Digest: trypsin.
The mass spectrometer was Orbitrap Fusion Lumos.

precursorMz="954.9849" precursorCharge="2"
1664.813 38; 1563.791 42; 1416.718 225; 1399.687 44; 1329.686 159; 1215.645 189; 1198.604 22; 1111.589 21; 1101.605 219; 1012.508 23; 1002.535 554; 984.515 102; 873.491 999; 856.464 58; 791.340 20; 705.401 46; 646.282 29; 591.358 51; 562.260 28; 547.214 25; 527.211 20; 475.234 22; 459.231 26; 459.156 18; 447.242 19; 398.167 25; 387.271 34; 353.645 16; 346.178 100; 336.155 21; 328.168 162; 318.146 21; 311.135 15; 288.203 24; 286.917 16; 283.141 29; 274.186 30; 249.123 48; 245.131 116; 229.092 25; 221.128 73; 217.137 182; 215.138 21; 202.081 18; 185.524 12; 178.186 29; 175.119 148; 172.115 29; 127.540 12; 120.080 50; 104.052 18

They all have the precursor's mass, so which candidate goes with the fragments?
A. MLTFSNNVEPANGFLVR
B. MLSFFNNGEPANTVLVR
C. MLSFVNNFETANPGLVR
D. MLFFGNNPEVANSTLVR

It is A, MLTFSNNVEPANGFLVR. A count of matched b and y ions gives 14 for A, 5 for B, 5 for C and 5 for D.

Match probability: 99%
Ion assignments: {"y8": 873.491, "y9": 1002.535, "y13": 1416.718, "y10": 1101.605, "y11": 1215.645, "a2": 217.137, "b3-H2O": 328.168, "y12": 1329.686, "y1": 175.119, "b2": 245.131, "y9-H2O": 984.515, "b3": 346.178, "int TF-CO": 221.128, "y8-NH3": 856.464, "y5": 591.358, "imm(F)": 120.080, "int TF": 249.123, "y6": 705.401, "y13-NH3": 1399.687, "y14": 1563.791, "y3": 387.271, "y2": 274.186, "int PAN": 283.141, "int NN": 229.092, "b4-H2O": 475.234, "int LT": 215.138, "int TFS-H2O": 318.146, "int TFS": 336.155, "b7-NH3": 791.340, "int SN": 202.081, "imm(M)": 104.052}